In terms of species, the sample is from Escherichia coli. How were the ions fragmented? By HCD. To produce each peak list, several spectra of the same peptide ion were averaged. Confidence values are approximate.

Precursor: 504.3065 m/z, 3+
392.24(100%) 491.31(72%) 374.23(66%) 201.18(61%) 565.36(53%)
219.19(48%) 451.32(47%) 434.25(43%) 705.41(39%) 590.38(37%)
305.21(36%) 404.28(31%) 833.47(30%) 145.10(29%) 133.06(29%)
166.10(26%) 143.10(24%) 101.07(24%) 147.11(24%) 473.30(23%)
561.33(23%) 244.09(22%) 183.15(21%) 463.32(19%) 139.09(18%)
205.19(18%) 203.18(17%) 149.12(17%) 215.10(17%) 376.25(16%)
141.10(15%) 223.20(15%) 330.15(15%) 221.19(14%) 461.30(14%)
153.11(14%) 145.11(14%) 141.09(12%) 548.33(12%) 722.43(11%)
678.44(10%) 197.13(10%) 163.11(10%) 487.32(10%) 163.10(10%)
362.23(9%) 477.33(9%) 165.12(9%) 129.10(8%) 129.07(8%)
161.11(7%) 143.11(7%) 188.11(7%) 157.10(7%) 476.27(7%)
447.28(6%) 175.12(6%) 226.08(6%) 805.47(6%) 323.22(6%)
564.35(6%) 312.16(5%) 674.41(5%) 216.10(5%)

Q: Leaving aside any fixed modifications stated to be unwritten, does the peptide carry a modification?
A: Yes (an iTRAQ 8-plex tag on the N-terminus and an iTRAQ 8-plex tag on K8).

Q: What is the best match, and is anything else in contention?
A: (+304.21)-SVVDQINK(+304.21)
Conf.: confident
Alternatives: none in contention

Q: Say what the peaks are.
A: 451.32 y1 +K(+304.21); 565.36 y2 +N; 678.44 y3 +I; 392.24 b1 +(+304.21)-S; 491.31 b2 +V; 590.38 b3 +V; 705.41 b4 +D; 833.47 b5 +Q; 548.33 y2-17; 473.30 b2-18; 463.32 a2; 805.47 a5; 101.07 imm(Q); 305.21 tag ion

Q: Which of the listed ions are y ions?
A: y1, y2 and y3.

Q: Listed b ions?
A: b1, b2, b3, b4 and b5.

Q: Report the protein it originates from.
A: Protein YhjJ (yhjJ, P37648), residues 230 to 237.

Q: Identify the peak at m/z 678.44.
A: The peak at m/z 678.44 is the ion y3, which here means the last 3 residues (INK), charge 1+.